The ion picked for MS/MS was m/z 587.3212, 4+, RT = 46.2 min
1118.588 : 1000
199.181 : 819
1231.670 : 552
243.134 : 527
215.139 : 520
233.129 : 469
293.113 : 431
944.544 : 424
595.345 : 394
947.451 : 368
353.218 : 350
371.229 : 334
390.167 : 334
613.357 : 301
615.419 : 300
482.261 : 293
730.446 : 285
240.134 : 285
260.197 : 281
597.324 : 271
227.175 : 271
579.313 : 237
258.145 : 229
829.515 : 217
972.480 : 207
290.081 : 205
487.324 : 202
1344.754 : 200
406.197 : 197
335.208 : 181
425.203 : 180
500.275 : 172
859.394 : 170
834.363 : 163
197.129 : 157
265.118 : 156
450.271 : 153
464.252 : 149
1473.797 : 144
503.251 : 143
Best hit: EKLELPYELLC(+71.04)DVDKNLLK
Probability correct: 90%
PTMs: propionamide on C11 | Calculated mass: 2345.2552 Da | Error: +0.2 ppm | Bond coverage: 14 of 18 | Protein: Peroxiredoxin (PF3D7_1027300, Q8IJD0) | Location: 93-111 | Organism: Plasmodium falciparum
Assignments: y9 (1118.588), internal LL-CO (199.181), y10 (1231.670), internal LE (243.134), internal LE-CO (215.139), internal YE (293.113), y8 (944.544), b5-H2O (595.345), b3-H2O (353.218), b3 (371.229), internal PYE (390.167), b5 (613.357), y5 (615.419), b4-H2O (482.261), y6 (730.446), b2-H2O (240.134), y2 (260.197), internal LL (227.175), b2 (258.145), y7 (829.515), internal C(+71.04)D (290.081), y4 (487.324), y11 (1344.754), internal YEL (406.197), b4 (500.275), internal YE-CO (265.118), y12 (1473.797), internal ELPY (503.251)

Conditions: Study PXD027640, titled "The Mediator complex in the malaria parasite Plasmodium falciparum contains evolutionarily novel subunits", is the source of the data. Sample: Plasmodium falciparum 3D7. The protein sample was treated with trypsin for digestion. Spectra from Q Exactive.